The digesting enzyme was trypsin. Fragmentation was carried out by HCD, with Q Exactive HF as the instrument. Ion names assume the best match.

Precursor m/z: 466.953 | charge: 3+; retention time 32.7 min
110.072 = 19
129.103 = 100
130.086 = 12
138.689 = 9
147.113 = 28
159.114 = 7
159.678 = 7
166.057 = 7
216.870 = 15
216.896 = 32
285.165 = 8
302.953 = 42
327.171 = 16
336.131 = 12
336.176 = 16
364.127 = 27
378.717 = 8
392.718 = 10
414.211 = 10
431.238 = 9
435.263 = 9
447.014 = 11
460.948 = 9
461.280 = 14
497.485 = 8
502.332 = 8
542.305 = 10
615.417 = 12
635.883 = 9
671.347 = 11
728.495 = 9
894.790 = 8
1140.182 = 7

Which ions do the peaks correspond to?
y1 +K at 147.113 | y4 +NLK at 502.332 | y5 +L at 615.417 | y6 +L at 728.495 | b2 +RQ at 285.165 | b3 +E at 414.211 | b4 +K at 542.305 | b5 +E at 671.347 | b5²⁺ at 336.176 | b6²⁺ +L at 392.718 | y1-H2O at 129.103 | y1-NH3 at 130.086 | b5-H2O²⁺ at 327.171 | parent-H2O³⁺ at 460.948 | parent-NH3³⁺ at 461.280

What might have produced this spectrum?
RQEKELLNLKK
How sure: 99%